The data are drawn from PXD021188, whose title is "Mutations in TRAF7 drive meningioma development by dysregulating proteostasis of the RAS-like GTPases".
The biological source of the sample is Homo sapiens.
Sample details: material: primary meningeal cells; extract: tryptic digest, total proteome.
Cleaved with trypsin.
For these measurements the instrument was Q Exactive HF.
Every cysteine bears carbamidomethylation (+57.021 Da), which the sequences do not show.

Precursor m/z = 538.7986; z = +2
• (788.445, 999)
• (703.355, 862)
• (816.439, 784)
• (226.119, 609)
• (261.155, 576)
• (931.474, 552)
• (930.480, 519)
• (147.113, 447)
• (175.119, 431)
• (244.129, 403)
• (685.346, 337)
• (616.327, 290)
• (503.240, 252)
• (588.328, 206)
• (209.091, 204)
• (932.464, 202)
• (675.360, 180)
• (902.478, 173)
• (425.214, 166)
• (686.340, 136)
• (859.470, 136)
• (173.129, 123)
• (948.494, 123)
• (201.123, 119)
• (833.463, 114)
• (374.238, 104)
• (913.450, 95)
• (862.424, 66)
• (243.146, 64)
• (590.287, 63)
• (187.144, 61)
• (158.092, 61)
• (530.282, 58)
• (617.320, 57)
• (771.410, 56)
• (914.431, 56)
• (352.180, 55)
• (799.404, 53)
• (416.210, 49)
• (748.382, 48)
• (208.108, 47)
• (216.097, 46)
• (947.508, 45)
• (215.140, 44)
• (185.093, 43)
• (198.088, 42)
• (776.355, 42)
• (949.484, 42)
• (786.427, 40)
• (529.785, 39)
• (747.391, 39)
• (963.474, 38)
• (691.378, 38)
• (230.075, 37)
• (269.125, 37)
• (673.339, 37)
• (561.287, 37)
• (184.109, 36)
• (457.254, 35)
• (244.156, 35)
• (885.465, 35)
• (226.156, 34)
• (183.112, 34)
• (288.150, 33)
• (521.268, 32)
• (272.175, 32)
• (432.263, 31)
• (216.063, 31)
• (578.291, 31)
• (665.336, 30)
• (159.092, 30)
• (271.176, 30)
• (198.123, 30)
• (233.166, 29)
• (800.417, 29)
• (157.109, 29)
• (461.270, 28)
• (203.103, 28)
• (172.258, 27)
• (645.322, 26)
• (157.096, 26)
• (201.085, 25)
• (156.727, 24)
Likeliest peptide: RMQSLSLNK [99%]
Mods: none
Formula: C44H81N15O14S
Precursor error: +1.7 ppm
Explained intensity: 62%
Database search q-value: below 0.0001
Protein: 28 kDa heat- and acid-stable phosphoprotein (PDAP1, Q13442)
Observed mass: 1075.583 Da
Peaks accounted for:
y1	147.113
int SL-CO	173.129
int SL-H2O	183.112
int QS-H2O	198.088
int SL	201.123
int QS	216.097
y2-H2O	243.146
y2-NH3	244.129
y2	261.155
b2	288.150
b6++	352.180
y3	374.238
b3	416.210
y4	461.270
b4	503.240
p-H2O++	529.785
p-NH3++	530.282
a5	588.328
b5	616.327
a6	675.360
b6-H2O	685.346
b6-NH3	686.340
b6	703.355
a7	788.445
b7-NH3	799.404
b7	816.439
y8-H2O	902.478
b8-NH3	913.450
b8	930.480